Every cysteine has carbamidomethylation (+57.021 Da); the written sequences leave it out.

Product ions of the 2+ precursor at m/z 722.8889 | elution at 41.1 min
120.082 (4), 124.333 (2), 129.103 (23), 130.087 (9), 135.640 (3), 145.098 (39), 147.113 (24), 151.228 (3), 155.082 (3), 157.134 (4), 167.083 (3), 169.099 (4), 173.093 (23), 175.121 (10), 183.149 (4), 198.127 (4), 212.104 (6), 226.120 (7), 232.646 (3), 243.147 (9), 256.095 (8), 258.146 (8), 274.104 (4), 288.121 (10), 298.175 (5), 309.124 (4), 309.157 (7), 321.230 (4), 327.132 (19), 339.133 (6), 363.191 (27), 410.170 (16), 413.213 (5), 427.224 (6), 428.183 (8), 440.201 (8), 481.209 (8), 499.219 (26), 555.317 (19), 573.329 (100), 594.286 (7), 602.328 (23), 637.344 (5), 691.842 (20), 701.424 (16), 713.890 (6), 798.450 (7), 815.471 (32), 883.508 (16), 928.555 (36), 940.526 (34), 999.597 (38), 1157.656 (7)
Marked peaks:
- 147.113: y1
- 363.191: y3
- 573.329: y5
- 701.424: y6
- 815.471: y7
- 928.555: y8
- 999.597: y9
- 1157.656: y11
- 173.093: b2
- 288.121: b3
- 129.103: y1-H2O
- 130.087: y1-NH3
- 258.146: y2-H2O
- 555.317: y5-H2O
- 798.450: y7-NH3
- 155.082: b2-H2O
- 327.132: b4-H2O
- 428.183: b5-H2O
- 499.219: b6-H2O
- 145.098: a2
- 713.890: prec-H2O²⁺
- 243.147: int. NK
- 256.095: int. DGT-H2O
- 274.104: int. DGT
- 427.224: int. PLSE
Potential peptides:
- TADGTAINKPLSEK (very strong, 99%)
Elemental formula: C61H105N17O23; Calculated monoisotopic mass: 1443.7569 Da; Precursor error: +4.4 ppm; Explained intensity: 69%; Protein match: Cytochrome P450 1A2 (CYP1A2, P05177); Position in protein: 434-447; Organism: Homo sapiens; Residues whose order the peaks leave open: T1-A2, G4-T5, P10-L11, S12-E13

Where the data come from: The sample was obtained from Homo sapiens. Frag. method: HCD.